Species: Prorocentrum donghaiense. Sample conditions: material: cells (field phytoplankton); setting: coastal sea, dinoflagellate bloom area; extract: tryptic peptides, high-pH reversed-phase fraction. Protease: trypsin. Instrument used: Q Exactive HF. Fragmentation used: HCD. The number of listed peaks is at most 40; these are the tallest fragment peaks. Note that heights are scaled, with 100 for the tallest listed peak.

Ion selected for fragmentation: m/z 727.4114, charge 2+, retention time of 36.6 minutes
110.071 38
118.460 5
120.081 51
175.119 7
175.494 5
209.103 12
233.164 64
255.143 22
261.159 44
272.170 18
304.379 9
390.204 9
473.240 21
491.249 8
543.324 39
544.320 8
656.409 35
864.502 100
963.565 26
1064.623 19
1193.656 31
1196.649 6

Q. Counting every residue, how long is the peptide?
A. 13 residues long.

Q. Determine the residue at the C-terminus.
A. R, that is, arginine.

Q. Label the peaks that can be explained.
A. [(110.071, "imm. H"), (120.081, "imm. F"), (175.119, "y1"), (209.103, "int HA"), (233.164, "a2"), (255.143, "y2-NH3"), (261.159, "b2"), (272.170, "y2"), (390.204, "b3"), (473.240, "b4-H2O"), (491.249, "b4"), (543.324, "y5"), (656.409, "y6"), (864.502, "y8"), (963.565, "y9"), (1064.623, "y10"), (1193.656, "y11")]

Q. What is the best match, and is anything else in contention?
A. FLETVHAIGTLPR
Confidence in the match: 99%

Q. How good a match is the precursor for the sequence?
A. That is an error of -0.4 ppm, since the calculated m/z is 727.4117.

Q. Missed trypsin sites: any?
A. There are none.

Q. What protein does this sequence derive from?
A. DUF1015 domain-containing protein (PCOR1329_LOCUS25043, A0ABN9S343, Prorocentrum cordatum), residues 408 to 420 (other genes whose proteins hold it: 2).